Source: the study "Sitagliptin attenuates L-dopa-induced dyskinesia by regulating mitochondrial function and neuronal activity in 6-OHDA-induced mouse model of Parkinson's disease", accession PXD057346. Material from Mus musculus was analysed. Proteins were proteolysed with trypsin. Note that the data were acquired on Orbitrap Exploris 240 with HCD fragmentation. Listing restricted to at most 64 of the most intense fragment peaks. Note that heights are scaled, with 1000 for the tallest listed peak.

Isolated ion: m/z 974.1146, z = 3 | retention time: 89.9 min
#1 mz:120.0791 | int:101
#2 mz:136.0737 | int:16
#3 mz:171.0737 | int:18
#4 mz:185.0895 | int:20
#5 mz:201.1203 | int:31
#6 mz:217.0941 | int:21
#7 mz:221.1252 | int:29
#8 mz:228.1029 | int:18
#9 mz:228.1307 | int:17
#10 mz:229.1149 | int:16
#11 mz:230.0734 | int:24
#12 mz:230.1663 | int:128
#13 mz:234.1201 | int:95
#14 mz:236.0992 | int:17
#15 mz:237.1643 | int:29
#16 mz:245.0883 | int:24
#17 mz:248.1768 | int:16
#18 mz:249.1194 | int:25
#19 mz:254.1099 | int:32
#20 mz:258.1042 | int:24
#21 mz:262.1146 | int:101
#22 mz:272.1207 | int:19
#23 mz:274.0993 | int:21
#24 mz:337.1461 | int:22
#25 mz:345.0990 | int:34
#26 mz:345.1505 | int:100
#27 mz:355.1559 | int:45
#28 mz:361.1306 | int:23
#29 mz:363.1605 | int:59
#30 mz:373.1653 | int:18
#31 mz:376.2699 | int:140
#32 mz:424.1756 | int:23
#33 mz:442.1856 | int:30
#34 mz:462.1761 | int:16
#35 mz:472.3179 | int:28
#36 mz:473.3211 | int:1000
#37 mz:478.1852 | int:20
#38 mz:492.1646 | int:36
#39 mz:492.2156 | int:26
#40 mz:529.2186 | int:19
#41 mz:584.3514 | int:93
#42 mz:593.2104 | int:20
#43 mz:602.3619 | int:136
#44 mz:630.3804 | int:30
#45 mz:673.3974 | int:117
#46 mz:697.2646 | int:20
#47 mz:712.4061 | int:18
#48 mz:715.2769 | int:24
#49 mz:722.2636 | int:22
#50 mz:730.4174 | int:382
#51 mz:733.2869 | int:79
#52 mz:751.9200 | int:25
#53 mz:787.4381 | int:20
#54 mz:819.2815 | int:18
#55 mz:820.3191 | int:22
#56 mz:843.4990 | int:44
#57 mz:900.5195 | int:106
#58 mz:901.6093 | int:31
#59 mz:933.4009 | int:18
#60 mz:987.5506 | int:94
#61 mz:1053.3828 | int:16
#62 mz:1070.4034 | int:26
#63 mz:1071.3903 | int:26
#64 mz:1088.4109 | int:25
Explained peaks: 120.0791 Imm-F; 185.0895 internal SP; 201.1203 internal LS; 221.1252 internal FT-CO; 228.1307 internal GLG; 229.1149 internal DL; 230.0734 internal ND; 230.1663 tag ion; 234.1201 a2; 237.1643 y2²⁺; 245.0883 b2-NH3; 249.1194 internal FT; 254.1099 internal SPS-H2O; 258.1042 internal GAE; 262.1146 b2; 272.1207 internal SPS; 274.0993 internal SAD; 345.0990 internal NDD; 345.1505 b3-H2O; 355.1559 internal GAEP; 361.1306 internal SSAD; 363.1605 b3; 373.1653 internal PSST; 376.2699 y1; 473.3211 y2; 478.1852 internal TFND; 492.1646 internal FNDD; 492.2156 b4-H2O; 584.3514 y3-H2O; 602.3619 y3; 673.3974 y4; 712.4061 y5-H2O; 722.2636 b6-NH3; 730.4174 y5; 843.4990 y6; 900.5195 y7; 987.5506 y8; 1070.4034 b9-H2O; 1071.3903 b9-NH3; 1088.4109 b9
Call: NFTFNDDFSPSSTSSADLSGLGAEPK[TMT6plex]
How sure: strong, 90%
Calculated monoisotopic mass: 2919.3613 Da
Error: -13.5 ppm
Matched intensity: 85%
Cleavages seen: 11 of 25
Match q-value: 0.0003
Species: Mus musculus
Stretches of unproven order: N1-F2, F4-S9, P10-L18